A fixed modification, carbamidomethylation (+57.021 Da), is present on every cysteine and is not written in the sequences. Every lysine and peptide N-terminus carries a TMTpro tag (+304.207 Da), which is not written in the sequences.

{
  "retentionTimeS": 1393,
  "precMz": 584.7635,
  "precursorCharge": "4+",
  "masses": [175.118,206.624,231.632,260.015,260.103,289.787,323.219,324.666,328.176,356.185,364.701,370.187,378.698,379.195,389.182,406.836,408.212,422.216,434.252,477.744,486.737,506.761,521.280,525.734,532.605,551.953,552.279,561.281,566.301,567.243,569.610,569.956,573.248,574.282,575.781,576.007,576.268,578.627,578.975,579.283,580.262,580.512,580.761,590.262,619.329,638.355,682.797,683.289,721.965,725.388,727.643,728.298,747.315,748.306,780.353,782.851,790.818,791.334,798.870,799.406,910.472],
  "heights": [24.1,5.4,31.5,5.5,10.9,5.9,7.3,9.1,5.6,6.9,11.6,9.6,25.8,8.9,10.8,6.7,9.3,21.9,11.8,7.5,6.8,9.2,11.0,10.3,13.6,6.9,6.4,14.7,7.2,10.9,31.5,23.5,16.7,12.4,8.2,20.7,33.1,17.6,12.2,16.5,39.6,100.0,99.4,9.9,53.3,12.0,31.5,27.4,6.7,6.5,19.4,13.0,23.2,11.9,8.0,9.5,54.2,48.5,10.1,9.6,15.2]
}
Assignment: EANHSEGQEGSEEADMRR
Confidence: near certain, 99%
PTMs: only the fixed ones
Formula: C85[13C]7H147N29[15N]2O38S
Calculated monoisotopic mass: 2335.0420 Da
Precursor mass error: -7.3 ppm
Bonds covered: 11 of 17
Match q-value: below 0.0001
From protein: Serine/threonine-protein kinase Nek1 (NEK1, Q96PY6)
Location: 585-602
Species: Homo sapiens
Matched peaks:
175.118  y1
231.632  y3^2
324.666  y5^2
370.187  b4-17^2
378.698  b4^2
389.182  y6^2
422.216  b5^2
434.252  b1
486.737  b6^2
525.734  y9^2
573.248  y15^3
579.283  b8^2
580.262  precursor-18^4
580.512  precursor-17^4
580.761  precursor-17^4+i
590.262  y10^2
619.329  b3
682.797  y12^2
747.315  y13^2
780.353  b12^2

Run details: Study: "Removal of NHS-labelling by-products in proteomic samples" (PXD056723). The study's record names Homo sapiens and Bos taurus. Recorded for this sample: strain: Expi293; material: cell line tryptic peptides; treatment: Tris quench. The protein sample was treated with trypsin for digestion. Data were collected with HCD fragmentation on Orbitrap Ascend.